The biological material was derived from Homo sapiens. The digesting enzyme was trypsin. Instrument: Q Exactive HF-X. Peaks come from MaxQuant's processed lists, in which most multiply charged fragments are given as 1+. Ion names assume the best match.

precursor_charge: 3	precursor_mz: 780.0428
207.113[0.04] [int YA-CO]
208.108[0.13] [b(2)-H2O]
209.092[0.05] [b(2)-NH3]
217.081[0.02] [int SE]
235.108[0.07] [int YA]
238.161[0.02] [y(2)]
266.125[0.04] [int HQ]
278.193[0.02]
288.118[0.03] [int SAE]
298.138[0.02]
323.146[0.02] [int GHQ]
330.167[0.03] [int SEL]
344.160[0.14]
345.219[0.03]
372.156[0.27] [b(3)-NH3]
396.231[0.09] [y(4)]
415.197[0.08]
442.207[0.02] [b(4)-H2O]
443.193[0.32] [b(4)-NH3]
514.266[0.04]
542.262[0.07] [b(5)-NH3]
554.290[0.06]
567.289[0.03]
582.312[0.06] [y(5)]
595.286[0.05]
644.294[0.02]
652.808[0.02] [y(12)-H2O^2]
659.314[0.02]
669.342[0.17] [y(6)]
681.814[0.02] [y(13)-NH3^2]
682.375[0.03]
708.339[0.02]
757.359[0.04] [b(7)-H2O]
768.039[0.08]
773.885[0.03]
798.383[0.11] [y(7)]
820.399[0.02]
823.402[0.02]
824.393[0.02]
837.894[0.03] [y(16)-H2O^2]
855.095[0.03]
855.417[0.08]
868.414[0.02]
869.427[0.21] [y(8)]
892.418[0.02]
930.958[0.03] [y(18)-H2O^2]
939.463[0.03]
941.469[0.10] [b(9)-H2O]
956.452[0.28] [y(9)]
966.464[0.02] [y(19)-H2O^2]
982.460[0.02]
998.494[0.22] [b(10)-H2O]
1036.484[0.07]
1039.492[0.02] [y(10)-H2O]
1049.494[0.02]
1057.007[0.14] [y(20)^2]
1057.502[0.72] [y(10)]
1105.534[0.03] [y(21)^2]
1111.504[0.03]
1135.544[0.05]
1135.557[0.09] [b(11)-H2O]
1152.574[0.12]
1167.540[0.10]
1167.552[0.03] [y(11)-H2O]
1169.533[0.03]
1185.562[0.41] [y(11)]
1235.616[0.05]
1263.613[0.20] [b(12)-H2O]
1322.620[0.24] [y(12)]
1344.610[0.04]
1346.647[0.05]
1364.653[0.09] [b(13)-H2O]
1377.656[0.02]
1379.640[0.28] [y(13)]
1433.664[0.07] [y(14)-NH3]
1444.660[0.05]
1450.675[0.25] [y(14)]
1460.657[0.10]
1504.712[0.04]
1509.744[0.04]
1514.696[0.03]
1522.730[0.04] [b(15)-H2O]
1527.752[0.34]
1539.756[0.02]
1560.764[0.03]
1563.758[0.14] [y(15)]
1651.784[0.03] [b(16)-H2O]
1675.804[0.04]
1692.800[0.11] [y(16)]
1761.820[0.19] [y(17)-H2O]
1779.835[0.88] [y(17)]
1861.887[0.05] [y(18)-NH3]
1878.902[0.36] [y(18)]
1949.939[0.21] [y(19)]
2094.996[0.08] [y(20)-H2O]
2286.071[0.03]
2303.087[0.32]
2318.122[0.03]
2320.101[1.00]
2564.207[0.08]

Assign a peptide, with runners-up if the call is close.
QPYAVSELAGHQTSAESWGTGR[Label:13C(6)] (0.99)